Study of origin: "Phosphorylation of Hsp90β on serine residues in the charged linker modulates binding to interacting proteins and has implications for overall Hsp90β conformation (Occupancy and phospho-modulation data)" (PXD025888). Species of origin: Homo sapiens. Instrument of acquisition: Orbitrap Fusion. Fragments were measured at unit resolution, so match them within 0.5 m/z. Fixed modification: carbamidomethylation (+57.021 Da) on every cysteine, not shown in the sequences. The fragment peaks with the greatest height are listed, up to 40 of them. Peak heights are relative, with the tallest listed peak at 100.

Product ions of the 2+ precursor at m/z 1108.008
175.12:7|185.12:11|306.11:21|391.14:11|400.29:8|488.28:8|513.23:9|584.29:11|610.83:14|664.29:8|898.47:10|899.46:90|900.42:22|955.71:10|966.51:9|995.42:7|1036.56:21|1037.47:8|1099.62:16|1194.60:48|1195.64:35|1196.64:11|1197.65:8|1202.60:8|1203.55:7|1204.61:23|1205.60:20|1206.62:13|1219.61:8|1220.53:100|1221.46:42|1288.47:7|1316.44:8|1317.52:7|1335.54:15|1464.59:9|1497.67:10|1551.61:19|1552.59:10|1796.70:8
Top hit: AAYLNMSEDPSHPSMALNTR(+10.01) (confidence 99%)
Formula: C86[13C]6H145N23[15N]4O32S2
Monoisotopic mass: 2214.0073 Da
Explained intensity: 67%
Bonds covered: 12 of 19
Organism: Homo sapiens
What each peak is:
y1	185.12
b3	306.11
a4	391.14
y3	400.29
y4	513.23
y5	584.29
y11²⁺	610.83
b6	664.29
y8	899.46
y8 13C	900.42
y17²⁺	955.71
b9	995.42
y9	1036.56
y9 13C	1037.47
y11-H2O	1202.60
y11	1220.53
y11 13C	1221.46
a12	1288.47
b12	1316.44
y12	1335.54
y13	1464.59
y14	1551.61
y14 13C	1552.59
y16	1796.70